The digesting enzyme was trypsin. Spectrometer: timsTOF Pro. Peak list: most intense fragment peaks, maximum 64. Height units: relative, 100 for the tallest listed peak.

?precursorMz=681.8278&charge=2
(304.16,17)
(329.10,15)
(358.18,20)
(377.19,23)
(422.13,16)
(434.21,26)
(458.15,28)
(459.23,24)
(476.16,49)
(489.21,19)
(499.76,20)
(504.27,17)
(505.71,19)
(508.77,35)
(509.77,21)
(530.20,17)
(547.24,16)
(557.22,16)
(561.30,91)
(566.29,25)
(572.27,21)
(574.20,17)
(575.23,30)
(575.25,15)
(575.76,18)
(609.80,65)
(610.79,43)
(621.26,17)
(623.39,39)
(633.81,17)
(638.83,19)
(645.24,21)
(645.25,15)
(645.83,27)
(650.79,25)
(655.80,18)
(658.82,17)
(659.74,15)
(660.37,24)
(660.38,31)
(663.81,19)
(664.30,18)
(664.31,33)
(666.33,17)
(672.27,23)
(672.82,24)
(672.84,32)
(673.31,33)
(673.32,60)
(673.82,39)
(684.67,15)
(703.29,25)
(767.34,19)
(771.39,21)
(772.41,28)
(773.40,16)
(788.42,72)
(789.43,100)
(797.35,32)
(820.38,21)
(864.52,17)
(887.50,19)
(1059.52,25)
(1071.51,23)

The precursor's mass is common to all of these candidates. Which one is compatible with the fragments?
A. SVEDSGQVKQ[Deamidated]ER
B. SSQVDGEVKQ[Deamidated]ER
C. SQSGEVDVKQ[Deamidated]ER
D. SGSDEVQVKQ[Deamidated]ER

D - SGSDEVQVKQ[Deamidated]ER. Matched b and y ions: 6 for A, 4 for B, 4 for C and 11 for D.

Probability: 98%
Fragment matches: 561.30 is y4, 788.42 is y6, 609.80 is y10^2+, 476.16 is b5, 673.82 is precursor-17^2+ isotope, 508.77 is y8^2+, 673.31 is precursor-17^2+, 575.23 is b6, 458.15 is b5-18, 566.29 is y9^2+, 703.29 is b7, 660.37 is y5, 672.82 is precursor-18^2+, 771.39 is y6-17, 499.76 is y8-18^2+, 887.50 is y7, 304.16 is y2, 547.24 is a6, 557.22 is b6-18, 329.10 is b4-18